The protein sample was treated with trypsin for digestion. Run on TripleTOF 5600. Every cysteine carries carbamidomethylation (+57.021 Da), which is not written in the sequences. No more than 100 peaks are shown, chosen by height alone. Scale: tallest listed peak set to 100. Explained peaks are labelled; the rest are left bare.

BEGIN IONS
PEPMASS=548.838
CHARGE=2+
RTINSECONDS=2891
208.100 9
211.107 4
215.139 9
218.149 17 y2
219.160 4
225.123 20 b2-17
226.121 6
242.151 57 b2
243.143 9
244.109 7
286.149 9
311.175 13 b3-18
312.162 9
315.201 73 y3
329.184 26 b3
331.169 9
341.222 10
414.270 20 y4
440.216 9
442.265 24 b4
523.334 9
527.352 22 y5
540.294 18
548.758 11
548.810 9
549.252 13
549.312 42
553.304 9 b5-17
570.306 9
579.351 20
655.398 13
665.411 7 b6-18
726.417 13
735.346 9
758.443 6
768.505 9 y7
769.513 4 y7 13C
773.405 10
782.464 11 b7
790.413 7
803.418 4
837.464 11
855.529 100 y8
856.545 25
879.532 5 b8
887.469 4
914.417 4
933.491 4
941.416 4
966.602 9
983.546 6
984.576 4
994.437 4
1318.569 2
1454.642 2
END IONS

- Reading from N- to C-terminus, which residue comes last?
  K = lysine.

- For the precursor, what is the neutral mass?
  Evaluating 2 × (m/z − 1.00728) gives 1095.661 Da.

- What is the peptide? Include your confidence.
  LQSLQLVPAK
Confidence: 99%

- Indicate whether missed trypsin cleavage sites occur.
  No, none.